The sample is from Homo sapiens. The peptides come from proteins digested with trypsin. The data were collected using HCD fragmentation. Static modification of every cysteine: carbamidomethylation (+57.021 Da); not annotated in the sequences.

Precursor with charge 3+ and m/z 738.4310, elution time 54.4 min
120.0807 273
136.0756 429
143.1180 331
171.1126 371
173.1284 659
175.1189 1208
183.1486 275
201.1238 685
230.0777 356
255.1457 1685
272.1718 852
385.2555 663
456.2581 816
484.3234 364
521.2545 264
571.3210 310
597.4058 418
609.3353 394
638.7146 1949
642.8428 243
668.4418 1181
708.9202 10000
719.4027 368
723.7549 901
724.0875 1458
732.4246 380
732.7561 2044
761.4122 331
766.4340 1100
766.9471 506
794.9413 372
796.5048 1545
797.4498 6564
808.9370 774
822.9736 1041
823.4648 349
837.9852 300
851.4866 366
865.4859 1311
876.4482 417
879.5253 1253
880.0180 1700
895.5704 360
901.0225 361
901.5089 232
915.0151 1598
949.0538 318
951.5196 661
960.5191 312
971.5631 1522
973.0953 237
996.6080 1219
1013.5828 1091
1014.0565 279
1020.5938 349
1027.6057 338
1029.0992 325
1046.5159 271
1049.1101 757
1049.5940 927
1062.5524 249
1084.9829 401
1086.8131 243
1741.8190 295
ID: VAERLLDYTRTVQALVLPR (confident, 99%)
Formula: C99H169N29O28; Error: +0.9 ppm; Share of listed intensity explained: 75%; Bond coverage: 16 of 18; Protein's organism: Homo sapiens; Neutral mass: 2212.271 Da
Fragment ions: 175.1189 -> y1+, 272.1718 -> y2+, 385.2555 -> y3+, 484.3234 -> y4+, 597.4058 -> y5+, 668.4418 -> y6+, 796.5048 -> y7+, 895.5704 -> y8+, 996.6080 -> y9+, 708.9202 -> y12++, 766.4340 -> y13++, 822.9736 -> y14++, 879.5253 -> y15++, 638.7146 -> y16+++, 171.1126 -> b2+, 456.2581 -> b4+, 797.4498 -> b7+, 960.5191 -> b8+, 609.3353 -> b10++, 808.9370 -> b14++, 865.4859 -> b15++, 915.0151 -> b16++, 971.5631 -> b17++, 255.1457 -> y2-NH3+, 949.0538 -> y16-NH3++, 1013.5828 -> y17-NH3++, 143.1180 -> a2+, 732.4246 -> p-H2O+++, 732.7561 -> p-NH3+++, 173.1284 -> int(TV-CO), 201.1238 -> int(TV), 136.0756 -> imm(Y)